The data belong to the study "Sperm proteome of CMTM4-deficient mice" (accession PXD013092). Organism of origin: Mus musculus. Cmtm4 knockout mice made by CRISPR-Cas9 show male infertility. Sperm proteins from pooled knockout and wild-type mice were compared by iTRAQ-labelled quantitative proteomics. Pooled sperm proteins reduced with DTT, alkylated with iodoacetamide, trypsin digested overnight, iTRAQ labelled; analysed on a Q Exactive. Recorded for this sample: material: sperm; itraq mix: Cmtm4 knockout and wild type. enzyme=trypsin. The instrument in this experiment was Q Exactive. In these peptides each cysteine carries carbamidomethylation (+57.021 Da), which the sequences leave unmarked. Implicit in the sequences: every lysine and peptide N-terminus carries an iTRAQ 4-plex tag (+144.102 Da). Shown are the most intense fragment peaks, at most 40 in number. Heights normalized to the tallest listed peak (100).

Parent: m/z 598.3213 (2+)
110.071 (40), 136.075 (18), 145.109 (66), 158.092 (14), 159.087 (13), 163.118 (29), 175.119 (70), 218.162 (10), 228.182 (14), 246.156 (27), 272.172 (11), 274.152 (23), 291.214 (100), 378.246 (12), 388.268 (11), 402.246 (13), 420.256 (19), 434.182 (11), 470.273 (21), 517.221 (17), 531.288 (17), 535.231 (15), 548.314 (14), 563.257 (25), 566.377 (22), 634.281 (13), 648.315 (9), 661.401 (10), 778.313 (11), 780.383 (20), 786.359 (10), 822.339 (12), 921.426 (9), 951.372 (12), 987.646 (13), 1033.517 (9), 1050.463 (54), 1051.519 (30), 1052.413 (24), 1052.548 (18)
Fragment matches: 291.21 [y1 +K], 420.26 [y2 +E], 548.31 [y3 +Q], 661.40 [y4 +I], 274.15 [b1 +E], 434.18 [b2 +C], 535.23 [b3 +T], 648.32 [b4 +I], 402.25 [y2-H2O], 531.29 [y3-NH3], 517.22 [b3-H2O], 246.16 [a1], 145.11 [intact tag]
Call: ECTIQEK
Probability correct: 90%
Theoretical neutral mass: 1194.6158 Da
Mass error: +10.2 ppm
Matched intensity: 39%
Cleavages seen: 6 of 6
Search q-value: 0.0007
Protein: PHD finger-like domain-containing protein 5A (Phf5a, P83870)
Residues: 74-80
Observed mass: 1194.628 Da
Residues whose order the peaks leave open: none